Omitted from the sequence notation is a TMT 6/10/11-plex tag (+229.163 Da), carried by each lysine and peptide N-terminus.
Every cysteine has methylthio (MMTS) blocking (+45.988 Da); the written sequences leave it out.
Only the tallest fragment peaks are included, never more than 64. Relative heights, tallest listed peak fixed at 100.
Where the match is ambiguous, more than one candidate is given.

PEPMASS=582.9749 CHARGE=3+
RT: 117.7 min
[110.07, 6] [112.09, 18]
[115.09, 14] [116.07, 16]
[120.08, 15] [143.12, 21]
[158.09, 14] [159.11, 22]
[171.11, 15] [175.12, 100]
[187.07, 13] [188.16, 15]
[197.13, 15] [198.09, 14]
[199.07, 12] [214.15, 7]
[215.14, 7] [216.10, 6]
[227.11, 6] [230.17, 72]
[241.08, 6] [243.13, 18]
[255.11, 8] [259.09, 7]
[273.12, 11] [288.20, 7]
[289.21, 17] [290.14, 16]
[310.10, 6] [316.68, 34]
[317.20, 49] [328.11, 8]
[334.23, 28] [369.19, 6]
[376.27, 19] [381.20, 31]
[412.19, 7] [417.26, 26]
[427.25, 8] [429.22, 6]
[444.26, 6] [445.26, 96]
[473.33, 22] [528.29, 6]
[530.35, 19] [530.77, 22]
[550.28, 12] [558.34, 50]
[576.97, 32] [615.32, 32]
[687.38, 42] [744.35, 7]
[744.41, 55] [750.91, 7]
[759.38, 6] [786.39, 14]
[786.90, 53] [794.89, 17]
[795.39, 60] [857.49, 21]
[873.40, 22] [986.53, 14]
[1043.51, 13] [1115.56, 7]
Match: SQLEGLEESVRDR (0.99)
Mods: only the fixed ones
Error: -4.7 ppm
Precursor neutral mass: 1745.903 Da
Annotation: immonium R-NH3 112.09; internal GL-CO 143.12; y1-NH3 158.09; internal GL 171.11; y1 175.12; internal EG 187.07; internal LE-CO 215.14; whole tag 230.17; internal EE-H2O 241.08; internal LE 243.13; internal EE 259.09; y2-NH3 273.12; a1 289.21; y2 290.14; y5++ 316.68; b1 317.20; y6++ 381.20; a2 417.26; b2-H2O 427.25; y3-NH3 429.22; b2 445.26; y4-NH3 528.29; a3 530.35; y9++ 530.77; b3 558.34; parent-H2O+++ 576.97; y5-NH3 615.32; b4 687.38; b5 744.41; b12++ 786.90; b6 857.49; y7-NH3 873.40; b7 986.53; y9-NH3 1043.51; b8 1115.56

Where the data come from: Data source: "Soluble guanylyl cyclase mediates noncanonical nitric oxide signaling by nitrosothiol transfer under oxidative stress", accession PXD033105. Species listed for the study: Mus musculus and Rattus norvegicus. Enzyme used for proteolysis: trypsin. The data come from Q Exactive HF.